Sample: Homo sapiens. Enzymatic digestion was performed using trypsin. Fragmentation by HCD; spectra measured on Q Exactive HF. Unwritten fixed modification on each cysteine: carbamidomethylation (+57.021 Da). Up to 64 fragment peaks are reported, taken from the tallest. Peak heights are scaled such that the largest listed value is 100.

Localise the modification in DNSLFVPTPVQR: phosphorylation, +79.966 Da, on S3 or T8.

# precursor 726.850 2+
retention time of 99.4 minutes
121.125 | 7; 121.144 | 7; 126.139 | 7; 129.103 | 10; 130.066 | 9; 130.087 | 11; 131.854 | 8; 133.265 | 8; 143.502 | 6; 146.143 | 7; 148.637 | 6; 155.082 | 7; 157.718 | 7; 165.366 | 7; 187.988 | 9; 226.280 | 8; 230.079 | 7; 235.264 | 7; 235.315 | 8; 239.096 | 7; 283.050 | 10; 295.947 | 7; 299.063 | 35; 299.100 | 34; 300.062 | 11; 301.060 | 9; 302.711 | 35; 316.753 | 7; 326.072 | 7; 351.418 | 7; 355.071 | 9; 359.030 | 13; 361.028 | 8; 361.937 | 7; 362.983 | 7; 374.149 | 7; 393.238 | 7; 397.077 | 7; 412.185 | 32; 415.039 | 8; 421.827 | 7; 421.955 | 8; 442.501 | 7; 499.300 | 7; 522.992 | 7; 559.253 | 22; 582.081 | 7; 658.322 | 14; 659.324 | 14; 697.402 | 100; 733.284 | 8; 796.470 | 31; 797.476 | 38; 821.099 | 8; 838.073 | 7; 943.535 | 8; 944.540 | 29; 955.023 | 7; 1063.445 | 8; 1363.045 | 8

With the modification at S3, the peptide reads DNS[Phospho]LFVPTPVQR. For y6 at 697.402, y7 at 796.470 and y8 at 943.535, S3 gives a match and placement on T8 gives none.

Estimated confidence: 0.99
Fragment annotation:
mz,ion
499.300,y4
697.402,y6
796.470,y7
943.535,y8
230.079,b2
397.077,b3
299.100,b3-98
412.185,b4-98
559.253,b5-98
658.322,b6-98